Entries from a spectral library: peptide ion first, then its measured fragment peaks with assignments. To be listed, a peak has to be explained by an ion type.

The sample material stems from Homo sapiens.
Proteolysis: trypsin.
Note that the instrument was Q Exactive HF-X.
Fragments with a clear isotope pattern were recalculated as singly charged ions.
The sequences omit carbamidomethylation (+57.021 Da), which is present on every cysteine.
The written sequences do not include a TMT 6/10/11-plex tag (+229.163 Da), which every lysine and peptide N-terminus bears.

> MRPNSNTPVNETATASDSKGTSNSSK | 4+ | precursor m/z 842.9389
230.171 <47%> intact tag;
244.093 <8%> internal NE;
311.172 <10%> internal PVN;
376.276 <13%> y1;
463.309 <10%> y2;
517.313 <6%> b2;
550.341 <12%> y3;
664.383 <9%> y4;
751.416 <15%> y5;
901.489 <6%> a6;
909.486 <22%> y7;
912.458 <7%> b6-NH3;
929.484 <26%> b6;
1002.536 <66%> a7;
1012.520 <20%> b7-H2O;
1013.509 <10%> b7-NH3;
1030.532 <66%> b7;
1072.050 <20%> y17^2;
1109.573 <16%> b8-H2O;
1127.584 <22%> b8;
1198.658 <52%> a9;
1226.653 <49%> b9;
1266.744 <10%> y8;
1312.696 <6%> a10;
1340.695 <62%> b10;
1353.777 <100%> y9;
1441.745 <20%> a11;
1453.716 <8%> b24^2;
1468.806 <7%> y10;
1469.737 <64%> b11;
1542.793 <9%> a12;
1552.775 <22%> b12-H2O;
1555.839 <43%> y11;
1570.789 <35%> b12;
1624.812 <9%> b13-NH3;
1626.876 <35%> y12;
1641.825 <22%> b13;
1710.907 <6%> y13-NH3;
1724.860 <12%> b14-H2O;
1727.922 <61%> y13;
1742.873 <10%> b14;
1780.945 <9%> y14-H2O;
1798.960 <54%> y14;
1881.993 <7%> y15-H2O;
1900.009 <50%> y15;
2011.035 <7%> y16-H2O;
2015.970 <10%> b17;
2029.048 <22%> y16;
2126.074 <11%> y17-NH3;
2242.159 <8%> y18
Reliability: 99%

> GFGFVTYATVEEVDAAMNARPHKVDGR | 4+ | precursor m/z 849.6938
102.055 <15%> immonium E;
110.072 <39%> immonium H;
120.081 <32%> immonium F;
136.076 <96%> immonium Y;
173.129 <12%> internal VT-CO;
175.120 <27%> y1;
183.114 <9%> internal VT-H2O;
187.072 <15%> internal DA;
201.124 <13%> internal VT;
229.119 <7%> internal VE;
230.171 <100%> intact tag;
232.141 <63%> y2;
237.124 <7%> internal TY-CO;
265.117 <9%> internal TY;
491.283 <10%> b3;
638.353 <40%> b4;
709.426 <7%> a5;
737.421 <34%> b5;
820.459 <54%> b6-H2O;
838.470 <53%> b6;
983.522 <13%> b7-H2O;
1001.528 <7%> b7;
1072.571 <7%> b8;
1155.606 <8%> b9-H2O;
1634.878 <12%> y13-NH3;
1651.908 <43%> y13;
1766.935 <16%> y14;
1866.004 <10%> y15;
1978.027 <7%> y16-NH3;
1995.044 <14%> y16;
2106.070 <10%> y17-H2O;
2124.089 <33%> y17;
2223.163 <11%> y18;
2324.208 <13%> y19
Reliability: 99%